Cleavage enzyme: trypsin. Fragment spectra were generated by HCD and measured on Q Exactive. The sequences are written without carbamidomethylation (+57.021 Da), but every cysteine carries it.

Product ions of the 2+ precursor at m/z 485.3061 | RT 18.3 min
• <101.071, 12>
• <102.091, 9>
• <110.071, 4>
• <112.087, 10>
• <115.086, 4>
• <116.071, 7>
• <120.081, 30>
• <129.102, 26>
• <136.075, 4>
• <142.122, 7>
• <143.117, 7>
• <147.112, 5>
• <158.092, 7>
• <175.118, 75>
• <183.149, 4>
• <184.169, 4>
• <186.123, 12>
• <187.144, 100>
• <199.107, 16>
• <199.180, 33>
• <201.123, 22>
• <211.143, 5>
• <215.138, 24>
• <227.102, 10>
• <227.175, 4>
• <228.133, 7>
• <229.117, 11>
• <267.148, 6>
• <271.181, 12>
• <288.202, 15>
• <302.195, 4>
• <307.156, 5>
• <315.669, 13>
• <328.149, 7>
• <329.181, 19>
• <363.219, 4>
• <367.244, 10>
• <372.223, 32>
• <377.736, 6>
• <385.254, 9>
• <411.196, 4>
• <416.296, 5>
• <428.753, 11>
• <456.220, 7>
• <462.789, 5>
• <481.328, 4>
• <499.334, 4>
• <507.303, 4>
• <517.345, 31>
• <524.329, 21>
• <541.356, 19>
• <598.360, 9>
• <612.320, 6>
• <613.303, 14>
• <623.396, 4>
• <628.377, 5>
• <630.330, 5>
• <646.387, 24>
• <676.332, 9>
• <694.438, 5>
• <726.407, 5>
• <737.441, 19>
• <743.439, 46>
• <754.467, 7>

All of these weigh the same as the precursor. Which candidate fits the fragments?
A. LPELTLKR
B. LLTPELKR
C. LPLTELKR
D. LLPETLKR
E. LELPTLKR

Answer: D

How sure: near certain, 99%
Peak assignments:
175.118  y1+
743.439  y6+
199.180  a2+
372.223  y6++
517.345  y4+
646.387  y5+
112.087  imm. R-NH3
158.092  y1-NH3+
328.149  internal-PET
726.407  y6-NH3+
628.377  y5-H2O+
416.296  y3+
363.219  y6-H2O++
499.334  y4-H2O+
227.175  b2+